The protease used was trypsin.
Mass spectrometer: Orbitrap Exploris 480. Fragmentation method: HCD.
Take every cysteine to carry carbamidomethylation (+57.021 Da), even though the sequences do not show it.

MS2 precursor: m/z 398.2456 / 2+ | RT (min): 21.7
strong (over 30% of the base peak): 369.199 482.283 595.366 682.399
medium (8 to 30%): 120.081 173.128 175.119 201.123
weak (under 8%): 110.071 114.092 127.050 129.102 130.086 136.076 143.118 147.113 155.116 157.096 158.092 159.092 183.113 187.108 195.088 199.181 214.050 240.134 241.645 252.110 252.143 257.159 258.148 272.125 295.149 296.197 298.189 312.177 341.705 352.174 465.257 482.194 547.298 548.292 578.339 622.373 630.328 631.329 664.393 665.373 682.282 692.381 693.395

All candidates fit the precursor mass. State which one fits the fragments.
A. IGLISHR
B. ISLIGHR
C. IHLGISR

Choice B (ISLIGHR).

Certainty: 99%
Fragment matches: 110.071 imm H; 158.092 y1-NH3; 173.128 a2; 175.119 y1; 183.113 b2-H2O; 195.088 GH internal; 201.123 b2; 241.645 y4++; 295.149 y2-NH3; 296.197 b3-H2O; 298.189 y5++; 312.177 y2; 341.705 y6++; 352.174 y3-NH3; 369.199 y3; 465.257 y4-NH3; 482.283 y4; 578.339 y5-NH3; 595.366 y5; 664.393 y6-H2O; 665.373 y6-NH3; 682.399 y6